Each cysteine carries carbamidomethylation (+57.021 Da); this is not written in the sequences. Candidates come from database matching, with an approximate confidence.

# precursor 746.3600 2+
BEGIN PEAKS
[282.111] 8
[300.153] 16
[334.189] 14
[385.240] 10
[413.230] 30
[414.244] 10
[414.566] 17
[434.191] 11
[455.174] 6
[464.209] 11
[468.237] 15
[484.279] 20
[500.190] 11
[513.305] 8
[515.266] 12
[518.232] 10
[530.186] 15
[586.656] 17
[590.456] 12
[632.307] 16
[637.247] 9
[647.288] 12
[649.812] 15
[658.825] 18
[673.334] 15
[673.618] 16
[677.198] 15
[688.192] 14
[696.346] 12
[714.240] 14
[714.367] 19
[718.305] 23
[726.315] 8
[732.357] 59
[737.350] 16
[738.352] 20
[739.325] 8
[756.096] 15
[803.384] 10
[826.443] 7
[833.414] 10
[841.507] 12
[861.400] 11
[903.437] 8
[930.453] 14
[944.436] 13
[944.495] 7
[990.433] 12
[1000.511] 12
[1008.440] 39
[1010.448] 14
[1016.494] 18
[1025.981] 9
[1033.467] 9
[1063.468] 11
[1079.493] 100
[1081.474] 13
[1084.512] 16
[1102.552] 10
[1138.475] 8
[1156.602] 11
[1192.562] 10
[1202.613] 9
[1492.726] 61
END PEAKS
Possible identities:
1. LDAIAM(ox)EAAEQTGR	90%
Modified residues: oxidation on M6 | Formula: C60H102N18O24S | Mass error: +1.3 ppm | Matched intensity: 30% | Source protein: Ribosomal RNA small subunit methyltransferase E (CCNA_03528, A0A0H3CF65) | Protein's organism: Caulobacter vibrioides | Order not fixed by the main ion series: L1-D2, A8-R14
Annotation:
ion	m/z
y7	732.357
y8	861.400
y9	1008.440
y10	1079.493
y11	1192.562
y12^2+	632.307
b3	300.153
b5	484.279
y9-CH4SO	944.436
y9-H2O	990.433
precursor-H2O^2+	737.350

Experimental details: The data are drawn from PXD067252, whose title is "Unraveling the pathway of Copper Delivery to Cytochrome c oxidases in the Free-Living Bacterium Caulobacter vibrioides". The sample was obtained from Caulobacter vibrioides NA1000. The sample: strain: NA1000; material: whole cells. Peptides were produced with trypsin as the protease. Spectra from timsTOF Pro.